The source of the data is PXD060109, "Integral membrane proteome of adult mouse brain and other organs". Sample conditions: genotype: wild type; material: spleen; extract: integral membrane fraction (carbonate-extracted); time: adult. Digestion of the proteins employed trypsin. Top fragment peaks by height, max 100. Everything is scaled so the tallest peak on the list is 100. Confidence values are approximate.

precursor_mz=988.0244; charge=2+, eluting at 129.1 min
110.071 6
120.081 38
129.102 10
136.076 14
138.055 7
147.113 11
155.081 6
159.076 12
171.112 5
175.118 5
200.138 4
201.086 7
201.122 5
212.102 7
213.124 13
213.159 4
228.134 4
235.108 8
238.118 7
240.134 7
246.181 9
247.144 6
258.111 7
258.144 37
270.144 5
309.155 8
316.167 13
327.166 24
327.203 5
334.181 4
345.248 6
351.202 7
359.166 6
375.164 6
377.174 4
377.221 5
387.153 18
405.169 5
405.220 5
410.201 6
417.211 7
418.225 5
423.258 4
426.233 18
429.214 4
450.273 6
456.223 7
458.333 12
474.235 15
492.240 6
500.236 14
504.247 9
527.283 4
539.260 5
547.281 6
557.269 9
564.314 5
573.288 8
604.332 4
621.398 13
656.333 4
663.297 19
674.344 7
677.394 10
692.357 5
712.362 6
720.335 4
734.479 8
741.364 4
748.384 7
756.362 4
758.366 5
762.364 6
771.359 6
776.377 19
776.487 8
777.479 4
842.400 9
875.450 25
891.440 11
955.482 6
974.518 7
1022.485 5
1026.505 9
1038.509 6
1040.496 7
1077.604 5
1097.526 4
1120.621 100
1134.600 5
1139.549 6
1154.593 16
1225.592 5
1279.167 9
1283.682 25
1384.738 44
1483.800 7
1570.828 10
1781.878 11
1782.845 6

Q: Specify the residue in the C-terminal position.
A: Lysine [K].

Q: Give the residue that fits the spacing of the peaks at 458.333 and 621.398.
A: The peaks are 163.065 apart, matching tyrosine (Y) with residue mass 163.063.

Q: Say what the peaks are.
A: y10+ 1120.62 | y12+ 1384.74 | immonium F 120.08 | b3+ 258.14 | y11+ 1283.68 | internal-PSSDIY 663.30 | internal-PSSD 387.15 | b5-H2O+ 474.24 | immonium Y 136.08 | internal-PSSDI 500.24 | y5+ 621.40 | y4+ 458.33 | b2+ 159.08 | y1+ 147.11 | y14+ 1570.83 | y1-H2O+ 129.10 | y2+ 246.18 | y6+ 734.48 | b3-H2O+ 240.13 | y13+ 1483.80 | b7-H2O+ 674.34 | b5+ 492.24 | y3+ 345.25 | b7+ 692.36

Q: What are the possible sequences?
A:
1. SAVFSVTYPSSDIYLVVK (0.99)

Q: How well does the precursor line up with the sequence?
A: With a calculated m/z of 988.0248, the error comes to -0.4 ppm.

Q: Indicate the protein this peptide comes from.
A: Dedicator of cytokinesis protein 8 (Dock8, Q8C147), residues 332 to 349; number of other genes with the same peptide: 1.

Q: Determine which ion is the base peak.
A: m/z: 1120.621 | Ion: y10+ | Description: the last 10 residues (PSSDIYLVVK), charge 1+